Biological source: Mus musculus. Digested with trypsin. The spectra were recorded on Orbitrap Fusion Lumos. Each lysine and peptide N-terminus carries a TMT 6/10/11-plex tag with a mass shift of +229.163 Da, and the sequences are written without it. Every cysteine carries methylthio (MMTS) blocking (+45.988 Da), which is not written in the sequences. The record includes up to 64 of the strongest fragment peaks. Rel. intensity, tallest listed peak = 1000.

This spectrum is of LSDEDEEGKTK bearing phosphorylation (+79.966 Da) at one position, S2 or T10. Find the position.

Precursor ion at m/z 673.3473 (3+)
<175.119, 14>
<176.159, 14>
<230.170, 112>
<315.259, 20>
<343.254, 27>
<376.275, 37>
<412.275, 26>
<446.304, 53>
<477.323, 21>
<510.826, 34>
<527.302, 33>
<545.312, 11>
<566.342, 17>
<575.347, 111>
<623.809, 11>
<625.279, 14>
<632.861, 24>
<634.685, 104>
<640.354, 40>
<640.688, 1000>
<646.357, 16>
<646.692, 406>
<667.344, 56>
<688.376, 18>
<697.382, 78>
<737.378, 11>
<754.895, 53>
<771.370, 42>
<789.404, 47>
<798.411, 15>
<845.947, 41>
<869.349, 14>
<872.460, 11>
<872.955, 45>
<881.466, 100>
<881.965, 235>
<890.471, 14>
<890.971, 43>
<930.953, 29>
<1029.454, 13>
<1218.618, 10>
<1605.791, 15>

Localization to S2 is in line with y4^2 at 446.304, y6^2 at 575.347 and y8^2 at 697.382; localization to T10 is not. S2 is the site: LS[Phospho]DEDEEGKTK.

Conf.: almost certain, 99%
Ions assigned: y1 = 376.275; y2 = 477.323; y4^2 = 446.304; y5^2 = 510.826; y6^2 = 575.347; y7^2 = 632.861; y8^2 = 697.382; y9^2 = 754.895; b1 = 343.254; b3 = 625.279; b5 = 869.349; y6-H2O^2 = 566.342; y8-H2O^2 = 688.376; y10-H3PO4^2 = 789.404; b2-H3PO4 = 412.275; b3-H3PO4 = 527.302; b7-H3PO4 = 1029.454; a1 = 315.259; precursor-H3PO4^3 = 640.688; precursor-H2O^3 = 667.344; intact tag = 230.170